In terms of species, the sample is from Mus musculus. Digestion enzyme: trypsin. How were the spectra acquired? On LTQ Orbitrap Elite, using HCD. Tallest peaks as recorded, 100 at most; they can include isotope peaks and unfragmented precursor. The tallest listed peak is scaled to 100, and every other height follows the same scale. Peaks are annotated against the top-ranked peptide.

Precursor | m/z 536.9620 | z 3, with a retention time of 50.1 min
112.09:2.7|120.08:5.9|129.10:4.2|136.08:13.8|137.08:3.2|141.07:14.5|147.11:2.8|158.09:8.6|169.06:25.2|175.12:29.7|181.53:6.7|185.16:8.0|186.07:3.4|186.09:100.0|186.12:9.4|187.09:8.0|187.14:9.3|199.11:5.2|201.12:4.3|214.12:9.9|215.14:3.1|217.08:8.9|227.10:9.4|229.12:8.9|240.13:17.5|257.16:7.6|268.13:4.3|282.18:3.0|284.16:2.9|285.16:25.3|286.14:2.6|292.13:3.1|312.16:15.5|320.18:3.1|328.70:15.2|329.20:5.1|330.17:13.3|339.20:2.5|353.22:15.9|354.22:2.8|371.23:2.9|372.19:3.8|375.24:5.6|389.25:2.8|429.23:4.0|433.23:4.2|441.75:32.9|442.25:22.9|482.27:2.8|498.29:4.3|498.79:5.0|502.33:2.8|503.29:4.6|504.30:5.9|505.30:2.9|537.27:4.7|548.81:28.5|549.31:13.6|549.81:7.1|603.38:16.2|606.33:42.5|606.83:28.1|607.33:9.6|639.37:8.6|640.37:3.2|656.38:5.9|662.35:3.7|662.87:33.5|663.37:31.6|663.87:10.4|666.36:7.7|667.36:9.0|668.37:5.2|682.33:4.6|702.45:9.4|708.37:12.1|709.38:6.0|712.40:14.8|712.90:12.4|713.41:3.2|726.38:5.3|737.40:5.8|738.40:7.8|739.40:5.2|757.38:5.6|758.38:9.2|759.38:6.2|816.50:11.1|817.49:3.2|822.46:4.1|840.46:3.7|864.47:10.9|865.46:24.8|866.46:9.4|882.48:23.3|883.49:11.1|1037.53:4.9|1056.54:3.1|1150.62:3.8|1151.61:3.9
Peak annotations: y_1 (175.12), y_5 (656.38), y_5++ (328.70), y_7 (882.48), y_7++ (441.75), y_8++ (498.29), y_9++ (548.81), y_10++ (606.33), y_11++ (662.87), y_11+++ (442.25), y_12++ (712.40), b_2 (186.09), b_3 (285.16), y_5-NH3 (639.37), y_5-NH3++ (320.18), y_7-H2O (864.47), y_7-NH3 (865.46), y_7-NH3++ (433.23), b_2-NH3 (169.06), b_3-NH3 (268.13), a_2 (158.09), a_3 (257.16), int(NV-CO) (186.12), int(TI-CO) (187.14), int(PE-CO) (199.11), int(ID-CO) (201.12), int(NV) (214.12), int(TI) (215.14), int(DT) (217.08), int(PE) (227.10), int(ID) (229.12), int(IDT-H2O) (312.16), int(IDT) (330.17), int(PLRD) (482.27), int(PEPLRD) (708.37), imm(R-NH3) (112.09), b_2 iso1 (187.09), y_5++ iso1 (329.20), y_8++ iso1 (498.79), y_9++ iso1 (549.31), y_9++ iso2 (549.81), y_10++ iso1 (606.83), y_10++ iso2 (607.33), y_5-NH3 iso1 (640.37), y_11++ iso1 (663.37), y_11++ iso2 (663.87), int(PEPLRD) iso1 (709.38), y_12++ iso1 (712.90), y_7-NH3 iso1 (866.46), y_7 iso1 (883.49)
Call: ANVIDTIPEPLRDR
Confidence in the match: secure
Lower-ranked matches: none close
Formula: C69H117N21O23 | Theoretical neutral mass: 1607.8631 Da | Mass error: +0.7 ppm | Cleavages seen: 8 of 13 | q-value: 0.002 | Source protein: Lon protease homolog, mitochondrial (Lonp1, Q8CGK3) | Position in protein: 628-641 | Organism: Mus musculus | Termini: one end was not made by the enzyme